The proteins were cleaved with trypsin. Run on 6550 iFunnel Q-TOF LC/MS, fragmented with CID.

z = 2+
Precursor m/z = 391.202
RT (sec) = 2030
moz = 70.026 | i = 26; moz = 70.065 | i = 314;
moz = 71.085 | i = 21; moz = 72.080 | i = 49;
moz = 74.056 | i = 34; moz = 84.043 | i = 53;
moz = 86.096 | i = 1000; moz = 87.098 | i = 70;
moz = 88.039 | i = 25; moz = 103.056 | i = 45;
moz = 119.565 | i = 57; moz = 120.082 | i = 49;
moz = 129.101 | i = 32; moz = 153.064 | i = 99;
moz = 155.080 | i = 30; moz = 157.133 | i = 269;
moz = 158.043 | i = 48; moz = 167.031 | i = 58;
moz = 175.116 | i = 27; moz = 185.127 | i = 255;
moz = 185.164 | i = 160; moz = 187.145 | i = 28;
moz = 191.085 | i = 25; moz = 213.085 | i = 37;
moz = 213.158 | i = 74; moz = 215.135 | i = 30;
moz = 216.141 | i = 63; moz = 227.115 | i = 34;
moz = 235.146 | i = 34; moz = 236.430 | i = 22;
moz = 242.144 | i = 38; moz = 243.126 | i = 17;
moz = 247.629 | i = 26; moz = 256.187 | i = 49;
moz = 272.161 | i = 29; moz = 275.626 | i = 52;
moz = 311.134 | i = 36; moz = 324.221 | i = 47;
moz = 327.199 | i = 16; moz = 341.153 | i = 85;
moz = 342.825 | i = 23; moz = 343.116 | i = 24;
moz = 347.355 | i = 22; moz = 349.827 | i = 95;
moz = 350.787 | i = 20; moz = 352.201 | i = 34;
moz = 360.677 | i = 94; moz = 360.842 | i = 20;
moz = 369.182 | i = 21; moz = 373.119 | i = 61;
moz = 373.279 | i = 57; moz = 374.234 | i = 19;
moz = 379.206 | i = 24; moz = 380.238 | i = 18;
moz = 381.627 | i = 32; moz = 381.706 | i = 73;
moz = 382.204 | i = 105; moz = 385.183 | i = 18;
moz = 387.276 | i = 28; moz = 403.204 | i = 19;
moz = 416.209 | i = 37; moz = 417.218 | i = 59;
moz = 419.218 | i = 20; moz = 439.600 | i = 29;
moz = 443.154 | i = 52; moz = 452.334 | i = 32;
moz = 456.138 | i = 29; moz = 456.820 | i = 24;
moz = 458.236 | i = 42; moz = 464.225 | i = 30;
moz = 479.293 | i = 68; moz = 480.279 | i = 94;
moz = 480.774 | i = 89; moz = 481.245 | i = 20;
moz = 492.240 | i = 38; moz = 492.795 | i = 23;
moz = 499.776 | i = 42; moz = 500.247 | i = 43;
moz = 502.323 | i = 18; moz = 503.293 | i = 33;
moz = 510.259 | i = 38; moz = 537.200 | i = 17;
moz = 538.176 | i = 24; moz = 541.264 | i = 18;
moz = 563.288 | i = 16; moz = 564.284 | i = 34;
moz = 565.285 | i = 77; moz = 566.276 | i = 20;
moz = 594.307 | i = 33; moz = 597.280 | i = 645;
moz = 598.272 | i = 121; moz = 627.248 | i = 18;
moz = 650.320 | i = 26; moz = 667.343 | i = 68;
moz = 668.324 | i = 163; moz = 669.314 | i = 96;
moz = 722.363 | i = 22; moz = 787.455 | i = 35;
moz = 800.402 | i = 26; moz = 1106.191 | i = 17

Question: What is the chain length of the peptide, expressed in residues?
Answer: It has 7 residues.

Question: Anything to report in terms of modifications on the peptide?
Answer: Nope.

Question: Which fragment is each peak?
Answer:
- 175.12: y1 +R
- 379.21: y3 +GF
- 510.26: y4 +M
- 597.28: y5 +S
- 668.32: y6 +A
- 185.13: b2 +LA
- 272.16: b3 +S
- 403.20: b4 +M
- 492.24: y4-18
- 650.32: y6-18
- 385.18: b4-18
- 157.13: a2
- 382.20: p-18(2+)
- 86.10: Imm-L/I
- 120.08: Imm-F
- 87.10: Imm-L/I+i

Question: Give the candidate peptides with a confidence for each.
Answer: {"LASMGFR": "90%"}

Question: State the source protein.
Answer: DUF1421 domain-containing protein (L484_009824, W9STD6, Morus notabilis), residues 480 to 486.

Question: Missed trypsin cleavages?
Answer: No missed cleavages.

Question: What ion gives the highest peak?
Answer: The peak at m/z 86.096 comes from Imm-L/I, that is, the immonium ion of leucine or isoleucine.